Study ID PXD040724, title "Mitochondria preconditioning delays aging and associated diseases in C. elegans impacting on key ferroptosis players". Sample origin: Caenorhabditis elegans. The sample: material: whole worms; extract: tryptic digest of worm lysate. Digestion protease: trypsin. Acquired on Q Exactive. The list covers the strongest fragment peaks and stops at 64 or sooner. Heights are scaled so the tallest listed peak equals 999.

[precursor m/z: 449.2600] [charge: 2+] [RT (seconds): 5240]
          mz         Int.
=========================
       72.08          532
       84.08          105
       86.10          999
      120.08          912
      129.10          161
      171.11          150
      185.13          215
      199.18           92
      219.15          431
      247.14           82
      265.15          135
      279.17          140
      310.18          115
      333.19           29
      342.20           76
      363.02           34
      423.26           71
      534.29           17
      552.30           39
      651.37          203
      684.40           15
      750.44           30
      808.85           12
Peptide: FVVELYK
P(correct): 99%
Calculated monoisotopic mass: 896.5008 Da | Intensity explained: 82% | Cleavages seen: 5 of 6 | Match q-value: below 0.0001 | From protein: Probable ATP-citrate synthase (acly-1, P53585) | Residues: 185-191 | Protein's organism: Caenorhabditis elegans
Fragment annotation:
Imm-V 72.08
Imm-K-NH3 84.08
Imm-L/I 86.10
Imm-F 120.08
y1-H2O 129.10
a2 219.15
b2 247.14
y2 310.18
int. VEL 342.20
y3 423.26
y4-H2O 534.29
y4 552.30
y5 651.37
y6 750.44